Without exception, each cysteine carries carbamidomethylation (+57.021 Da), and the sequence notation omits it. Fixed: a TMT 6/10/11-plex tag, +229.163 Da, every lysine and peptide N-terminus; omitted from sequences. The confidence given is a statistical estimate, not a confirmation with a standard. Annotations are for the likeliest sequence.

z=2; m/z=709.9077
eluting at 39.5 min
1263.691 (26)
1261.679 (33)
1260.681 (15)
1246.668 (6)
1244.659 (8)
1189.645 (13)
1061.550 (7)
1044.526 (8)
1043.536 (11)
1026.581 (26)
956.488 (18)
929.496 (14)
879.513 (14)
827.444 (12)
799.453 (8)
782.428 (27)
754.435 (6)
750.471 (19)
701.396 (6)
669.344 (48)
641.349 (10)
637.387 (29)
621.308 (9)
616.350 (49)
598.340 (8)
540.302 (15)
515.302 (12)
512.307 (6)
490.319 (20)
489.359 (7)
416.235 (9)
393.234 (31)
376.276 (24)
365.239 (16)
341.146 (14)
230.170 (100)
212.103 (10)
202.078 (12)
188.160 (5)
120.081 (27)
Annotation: 376.276 -> y1 +K, 490.319 -> y2 +N, 637.387 -> y3 +F, 750.471 -> y4 +I, 879.513 -> y5 +E, 1026.581 -> y6 +F, 393.234 -> b1 +Y, 540.302 -> b2 +F, 669.344 -> b3 +E, 782.428 -> b4 +I, 929.496 -> b5 +F, 1043.536 -> b6 +N, 365.239 -> a1, 512.307 -> a2, 641.349 -> a3, 754.435 -> a4, 701.396 -> prec-NH3++, 120.081 -> F immonium, 230.170 -> cleaved tag
Peptide call: YFEIFNK
Est. probability: 99%
PTMs: only the fixed ones; Molecular formula: C64[13C]8H105N11[15N]2O16; Share of listed intensity explained: 61%; Backbone bonds with an ion: 6 of 6; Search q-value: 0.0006; Protein match: Uncharacterized protein (EU348_03320, A0A411DIQ0); Position in protein: 83-89; Measured neutral mass: 1417.801 Da; Stretches of unproven order: none

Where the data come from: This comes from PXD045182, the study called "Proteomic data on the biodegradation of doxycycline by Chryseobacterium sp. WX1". Material from Chryseobacterium sp. P567 was analysed. Sample details: strain: WX1; material: cells; time: 24 h; medium: doxycycline degradation medium. Cleaved with trypsin. Fragment spectra were generated by HCD and measured on Orbitrap Exploris 480.